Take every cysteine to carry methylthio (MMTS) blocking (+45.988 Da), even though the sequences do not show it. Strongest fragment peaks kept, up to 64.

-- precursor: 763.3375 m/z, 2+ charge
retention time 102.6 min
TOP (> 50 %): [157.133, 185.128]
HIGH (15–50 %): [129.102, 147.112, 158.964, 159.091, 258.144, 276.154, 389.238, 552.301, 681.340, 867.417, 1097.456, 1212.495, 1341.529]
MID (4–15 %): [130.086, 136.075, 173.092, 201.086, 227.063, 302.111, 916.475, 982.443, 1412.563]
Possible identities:
#1 LAEDDDWEYIEK (99%)
Mods: none; Chemical formula: C68H96N14O26; Precursor mass error: -1.0 ppm; Precursor neutral mass: 1524.660 Da
Annotation: y1 +K 147.112, y2 +E 276.154, y3 +I 389.238, y4 +Y 552.301, y5 +E 681.340, y6 +W 867.417, y7 +D 982.443, y8 +D 1097.456, y9 +D 1212.495, y10 +E 1341.529, y11 +A 1412.563, b2 +LA 185.128, y1-H2O 129.102, y1-NH3 130.086, y2-H2O 258.144, a2 157.133, internal AE-CO 173.092, internal AE 201.086, internal DW 302.111, Imm-Y 136.075, Imm-W 159.091

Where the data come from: Sample species: Saccharomyces cerevisiae. Conditions of this sample: material: whole cell lysate, affinity pulldown eluate; medium: YPD; time: mid-exponential phase. Proteins were digested with trypsin. Instrument of acquisition: Q Exactive.